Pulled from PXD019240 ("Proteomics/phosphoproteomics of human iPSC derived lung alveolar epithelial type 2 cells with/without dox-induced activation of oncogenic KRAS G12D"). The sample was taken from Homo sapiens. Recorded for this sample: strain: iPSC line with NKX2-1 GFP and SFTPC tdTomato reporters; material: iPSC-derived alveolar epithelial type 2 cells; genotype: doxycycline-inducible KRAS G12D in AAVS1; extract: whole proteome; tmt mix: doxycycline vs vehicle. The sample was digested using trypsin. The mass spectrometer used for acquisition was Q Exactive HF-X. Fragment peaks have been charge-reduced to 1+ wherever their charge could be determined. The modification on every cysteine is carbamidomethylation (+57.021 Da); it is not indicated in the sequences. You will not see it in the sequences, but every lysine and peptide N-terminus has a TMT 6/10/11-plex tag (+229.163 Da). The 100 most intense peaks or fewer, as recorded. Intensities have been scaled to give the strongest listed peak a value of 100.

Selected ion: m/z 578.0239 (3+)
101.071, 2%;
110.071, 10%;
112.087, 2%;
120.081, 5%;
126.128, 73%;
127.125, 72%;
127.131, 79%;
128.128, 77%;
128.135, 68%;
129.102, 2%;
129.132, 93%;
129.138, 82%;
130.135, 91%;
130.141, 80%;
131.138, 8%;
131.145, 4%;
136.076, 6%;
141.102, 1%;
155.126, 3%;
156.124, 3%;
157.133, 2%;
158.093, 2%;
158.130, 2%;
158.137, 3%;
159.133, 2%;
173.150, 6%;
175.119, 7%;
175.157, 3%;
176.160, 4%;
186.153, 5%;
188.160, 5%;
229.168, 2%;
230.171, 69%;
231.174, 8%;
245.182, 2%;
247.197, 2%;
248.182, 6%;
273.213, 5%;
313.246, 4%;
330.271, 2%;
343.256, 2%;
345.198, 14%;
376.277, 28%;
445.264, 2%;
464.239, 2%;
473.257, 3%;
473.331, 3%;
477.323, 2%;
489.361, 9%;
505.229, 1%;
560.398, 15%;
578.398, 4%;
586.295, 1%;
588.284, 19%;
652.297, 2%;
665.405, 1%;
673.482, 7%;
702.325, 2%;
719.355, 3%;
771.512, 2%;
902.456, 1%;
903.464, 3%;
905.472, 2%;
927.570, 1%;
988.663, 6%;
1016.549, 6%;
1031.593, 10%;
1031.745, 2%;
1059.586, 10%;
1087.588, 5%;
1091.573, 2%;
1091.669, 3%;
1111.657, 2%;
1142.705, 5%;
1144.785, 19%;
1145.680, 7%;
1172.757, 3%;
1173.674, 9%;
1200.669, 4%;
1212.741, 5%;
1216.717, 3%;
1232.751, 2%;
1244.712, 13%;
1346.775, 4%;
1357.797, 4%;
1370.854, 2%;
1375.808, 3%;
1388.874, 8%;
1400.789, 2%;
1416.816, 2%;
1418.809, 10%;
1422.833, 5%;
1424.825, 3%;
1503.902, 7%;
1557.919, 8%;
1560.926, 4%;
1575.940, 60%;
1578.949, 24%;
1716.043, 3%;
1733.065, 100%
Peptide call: DQDNKIAIK - 99%
Modified residues: only the fixed ones; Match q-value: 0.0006; Precursor neutral mass: 1731.050 Da
Annotated peaks:
y1 376.277
y2 489.361
y2²⁺ 245.182
y3 560.398
y4 673.482
y6 1144.785
b1 345.198
b2 473.257
b3 588.284
b4 702.325
b5 1059.586
y8-NH3 1370.854
a2 445.264
a5 1031.593
imm. Q 101.071
cleaved tag 230.171
reporter ion 126.128
reporter ion 127.125
reporter ion 127.131
reporter ion 128.128
reporter ion 128.135
reporter ion 129.132
reporter ion 129.138
reporter ion 130.135
reporter ion 130.141
reporter ion 131.138
reporter ion 131.145
cleaved tag 13C 231.174